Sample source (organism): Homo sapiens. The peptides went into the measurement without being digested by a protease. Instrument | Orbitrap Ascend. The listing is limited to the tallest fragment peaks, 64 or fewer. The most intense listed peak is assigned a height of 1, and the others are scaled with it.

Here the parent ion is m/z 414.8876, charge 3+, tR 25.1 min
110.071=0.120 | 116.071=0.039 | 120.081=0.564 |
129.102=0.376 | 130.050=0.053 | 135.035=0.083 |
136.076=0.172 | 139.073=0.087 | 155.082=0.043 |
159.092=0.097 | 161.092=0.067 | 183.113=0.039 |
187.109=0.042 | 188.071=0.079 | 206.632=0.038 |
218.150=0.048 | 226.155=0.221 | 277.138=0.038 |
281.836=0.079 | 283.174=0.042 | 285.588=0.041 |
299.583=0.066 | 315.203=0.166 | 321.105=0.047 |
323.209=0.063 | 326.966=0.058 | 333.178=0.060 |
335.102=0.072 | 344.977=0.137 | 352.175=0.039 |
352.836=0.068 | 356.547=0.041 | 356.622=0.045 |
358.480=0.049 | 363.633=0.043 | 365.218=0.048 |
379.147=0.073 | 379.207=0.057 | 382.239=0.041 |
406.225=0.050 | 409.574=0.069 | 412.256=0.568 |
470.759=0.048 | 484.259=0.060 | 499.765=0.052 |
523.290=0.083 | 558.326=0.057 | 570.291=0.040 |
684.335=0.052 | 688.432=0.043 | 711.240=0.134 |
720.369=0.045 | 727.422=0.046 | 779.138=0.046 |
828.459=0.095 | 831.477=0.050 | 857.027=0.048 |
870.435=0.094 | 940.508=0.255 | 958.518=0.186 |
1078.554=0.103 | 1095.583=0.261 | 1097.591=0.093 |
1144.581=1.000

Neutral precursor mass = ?
Neutral mass: 1241.641 Da; formula: (m/z − 1.00728) × 3.

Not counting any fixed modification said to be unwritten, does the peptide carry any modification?
No, nothing to report.

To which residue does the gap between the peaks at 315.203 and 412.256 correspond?
The step is 97.053; proline (P) has residue mass 97.053 and matches it.

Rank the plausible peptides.
FPKSENQPPKA (very high, 99%)

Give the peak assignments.
218.150: y2
315.203: y3
412.256: y4
206.632: y4 2+
870.435: y8
499.765: y9 2+
1095.583: y10
352.175: b6 2+
523.290: y5-NH3
1078.554: y10-NH3
323.209: internal PPK
684.335: internal PKSENQ
120.081: Imm-F

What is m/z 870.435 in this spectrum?
Peak at m/z 870.435, assigned y8: the last 8 residues (SENQPPKA), charge 1+.